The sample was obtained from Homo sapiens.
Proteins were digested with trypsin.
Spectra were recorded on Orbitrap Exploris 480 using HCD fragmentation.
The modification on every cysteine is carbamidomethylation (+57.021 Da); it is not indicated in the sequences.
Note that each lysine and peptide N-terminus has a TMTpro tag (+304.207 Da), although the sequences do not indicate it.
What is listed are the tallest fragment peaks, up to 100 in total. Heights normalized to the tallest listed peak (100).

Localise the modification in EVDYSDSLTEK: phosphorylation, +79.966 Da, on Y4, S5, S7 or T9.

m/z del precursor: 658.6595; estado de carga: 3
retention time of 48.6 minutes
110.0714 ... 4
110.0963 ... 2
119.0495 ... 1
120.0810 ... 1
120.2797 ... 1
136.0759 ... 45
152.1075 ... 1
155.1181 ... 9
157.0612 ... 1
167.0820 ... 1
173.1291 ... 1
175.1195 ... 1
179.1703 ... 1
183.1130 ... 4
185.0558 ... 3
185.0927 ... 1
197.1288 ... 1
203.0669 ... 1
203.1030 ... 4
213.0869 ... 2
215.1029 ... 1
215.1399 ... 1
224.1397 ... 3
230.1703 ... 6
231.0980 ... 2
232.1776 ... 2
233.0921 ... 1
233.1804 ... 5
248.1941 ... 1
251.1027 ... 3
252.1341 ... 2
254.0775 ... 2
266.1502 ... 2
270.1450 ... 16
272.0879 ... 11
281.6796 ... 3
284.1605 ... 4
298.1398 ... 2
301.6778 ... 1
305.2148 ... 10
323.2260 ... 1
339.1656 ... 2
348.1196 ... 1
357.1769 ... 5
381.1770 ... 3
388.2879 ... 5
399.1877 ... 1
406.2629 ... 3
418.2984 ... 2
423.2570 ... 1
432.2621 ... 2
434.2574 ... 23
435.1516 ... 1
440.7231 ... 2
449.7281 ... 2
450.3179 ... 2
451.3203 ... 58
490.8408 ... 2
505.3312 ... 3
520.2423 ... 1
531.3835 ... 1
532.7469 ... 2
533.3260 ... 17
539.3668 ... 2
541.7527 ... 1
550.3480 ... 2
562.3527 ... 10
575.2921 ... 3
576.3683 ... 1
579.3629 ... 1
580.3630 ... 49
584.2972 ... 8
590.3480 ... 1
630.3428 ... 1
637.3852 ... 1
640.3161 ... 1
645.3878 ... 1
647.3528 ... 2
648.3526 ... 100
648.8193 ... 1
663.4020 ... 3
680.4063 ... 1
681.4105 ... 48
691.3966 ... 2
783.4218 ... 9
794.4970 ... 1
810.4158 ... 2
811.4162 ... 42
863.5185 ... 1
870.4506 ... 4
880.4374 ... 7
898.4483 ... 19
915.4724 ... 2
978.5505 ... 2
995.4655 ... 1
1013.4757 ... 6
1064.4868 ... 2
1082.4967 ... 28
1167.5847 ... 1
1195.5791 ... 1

The position is S7, as in EVDYSDS(ph)LTEK. There is a fit between b5 at 898.4483 and b6 at 1013.4757 and S7, and none between b5 at 898.4483 and b6 at 1013.4757 and S5. Take y3 at 681.4105 and y4 at 794.4970: this evidence fits S7 and not T9. Putting the modification on S7 matches b4 at 811.4162, b5 at 898.4483 and b6 at 1013.4757; putting it on Y4 does not.

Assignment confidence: 99%
Explained peaks: 451.3203 y1 | 580.3630 y2 | 681.4105 y3 | 794.4970 y4 | 434.2574 b1 | 533.3260 b2 | 648.3526 b3 | 811.4162 b4 | 898.4483 b5 | 1013.4757 b6 | 562.3527 y2-H2O | 281.6796 y2-H2O++ | 663.4020 y3-H2O | 863.5185 y5-H3PO4 | 432.2621 y5-H3PO4++ | 978.5505 y6-H3PO4 | 630.3428 b3-H2O | 880.4374 b5-H2O | 995.4655 b6-H2O | 1082.4967 b7-H3PO4 | 1195.5791 b8-H3PO4 | 406.2629 a1 | 505.3312 a2 | 783.4218 a4 | 870.4506 a5 | 185.0558 int(SD-H2O) | 197.1288 int(LT-H2O) | 203.0669 int(SD) | 203.1030 int(TE-CO) | 213.0869 int(TE-H2O) | 215.1029 int(VD) | 215.1399 int(LT) | 231.0980 int(TE) | 233.0921 int(YS-H2O) | 251.1027 int(YS) | 136.0759 Y immonium | 305.2148 intact tag